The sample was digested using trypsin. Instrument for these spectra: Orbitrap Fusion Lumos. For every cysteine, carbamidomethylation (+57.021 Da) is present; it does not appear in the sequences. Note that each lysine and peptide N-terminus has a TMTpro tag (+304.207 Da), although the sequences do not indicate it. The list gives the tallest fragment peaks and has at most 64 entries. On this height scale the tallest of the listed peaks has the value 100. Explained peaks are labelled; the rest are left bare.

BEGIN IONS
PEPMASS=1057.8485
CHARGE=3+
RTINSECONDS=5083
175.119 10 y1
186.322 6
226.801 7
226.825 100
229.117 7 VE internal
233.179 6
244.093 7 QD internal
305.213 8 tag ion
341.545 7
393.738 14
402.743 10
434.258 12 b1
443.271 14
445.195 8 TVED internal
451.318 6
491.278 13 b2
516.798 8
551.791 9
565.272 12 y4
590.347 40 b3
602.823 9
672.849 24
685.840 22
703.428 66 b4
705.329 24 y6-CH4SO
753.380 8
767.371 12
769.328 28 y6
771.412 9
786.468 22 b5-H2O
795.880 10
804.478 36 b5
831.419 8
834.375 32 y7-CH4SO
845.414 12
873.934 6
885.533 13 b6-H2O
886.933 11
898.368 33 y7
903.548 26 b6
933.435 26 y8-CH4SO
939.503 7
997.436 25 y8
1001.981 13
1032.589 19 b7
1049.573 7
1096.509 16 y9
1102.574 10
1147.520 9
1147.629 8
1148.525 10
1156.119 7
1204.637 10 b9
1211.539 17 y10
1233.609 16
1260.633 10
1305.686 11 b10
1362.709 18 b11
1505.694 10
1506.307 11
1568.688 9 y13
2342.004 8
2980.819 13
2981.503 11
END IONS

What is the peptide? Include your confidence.
#1 EGVITVEDGTGLQDELDVVEGM(+15.99)QFDR (confidence 99%)

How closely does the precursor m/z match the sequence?
The calculated m/z equals 1057.8489; accordingly, the error equals -0.4 ppm.

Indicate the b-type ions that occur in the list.
b1, b2, b3, b4, b5, b6, b7, b9, b10 and b11.